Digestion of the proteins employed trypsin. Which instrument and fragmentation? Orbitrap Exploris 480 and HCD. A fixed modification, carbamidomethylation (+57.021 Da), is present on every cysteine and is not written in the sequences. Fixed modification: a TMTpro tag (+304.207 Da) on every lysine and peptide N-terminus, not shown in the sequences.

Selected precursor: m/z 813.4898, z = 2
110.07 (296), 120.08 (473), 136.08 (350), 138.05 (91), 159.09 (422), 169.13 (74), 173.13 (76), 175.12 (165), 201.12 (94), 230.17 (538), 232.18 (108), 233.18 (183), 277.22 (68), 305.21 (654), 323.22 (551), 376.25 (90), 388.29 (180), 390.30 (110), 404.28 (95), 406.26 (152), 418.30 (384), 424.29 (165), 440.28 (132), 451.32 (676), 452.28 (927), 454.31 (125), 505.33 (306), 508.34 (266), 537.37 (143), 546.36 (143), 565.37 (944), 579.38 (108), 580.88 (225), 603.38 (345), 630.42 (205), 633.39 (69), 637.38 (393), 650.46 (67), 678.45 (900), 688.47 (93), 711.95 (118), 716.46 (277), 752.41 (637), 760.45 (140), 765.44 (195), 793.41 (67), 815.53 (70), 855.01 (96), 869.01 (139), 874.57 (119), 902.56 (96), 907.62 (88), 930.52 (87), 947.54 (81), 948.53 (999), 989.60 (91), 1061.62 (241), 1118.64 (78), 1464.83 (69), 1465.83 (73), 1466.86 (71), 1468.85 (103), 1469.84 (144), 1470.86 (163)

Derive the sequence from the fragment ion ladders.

The precursor sits at m/z 813.4898 with charge 2+, so the neutral mass is 1624.965 Da.

Starting from water plus a proton (19.018), the y series reads from the C-terminus:
y1 451.32: +432.30 = K(+304.21)
y2 508.34: +57.02 = G
y3 637.38: +129.04 = E
y4 752.41: +115.03 = maybe D
y6 948.53: +196.12 = tentatively P + V, order unknown
y7 1061.62: +113.09 = L/I
Delta mass, final y ion to intact peptide (MH+): 564.35 = tentatively F + L/I, after taking off the terminal +304.21, order unknown

The b series is read from the N-terminus and starts from a proton (1.007):
b1 452.28: +451.27 = F with the terminal +304.21
b2 565.37: +113.09 = L/I
b3 678.45: +113.08 = L/I
b5 874.57: +196.12 = tentatively P + V, order unknown
b6 989.60: +115.03 = maybe D
b7 1118.64: +129.04 = E
Gap from the last b ion to MH+ - H2O: 489.32 = tentatively G + K(+304.21), order unknown

What the steps support is FLL{196.12}{115.03}EGK; they leave the rest open. Leu and Ile weigh the same, so both are written L.

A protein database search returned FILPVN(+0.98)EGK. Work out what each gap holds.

PV accounts for the 196.12 gap (calc. 196.121).
N(+0.98) accounts for the 115.03 gap (calc. 115.027).
Peptide mass: 1624.969 Da (calculated).

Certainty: confident, 99%
Interpreted peaks: y1+ (451.32) | y2+ (508.34) | y3+ (637.38) | y4+ (752.41) | y6+ (948.53) | y7+ (1061.62) | b1+ (452.28) | b2+ (565.37) | b3+ (678.45) | b5+ (874.57) | b6+ (989.60) | b7+ (1118.64) | y6-H2O+ (930.52) | a1+ (424.29) | a2+ (537.37) | a3+ (650.46) | immonium F (120.08) | intact tag (305.21)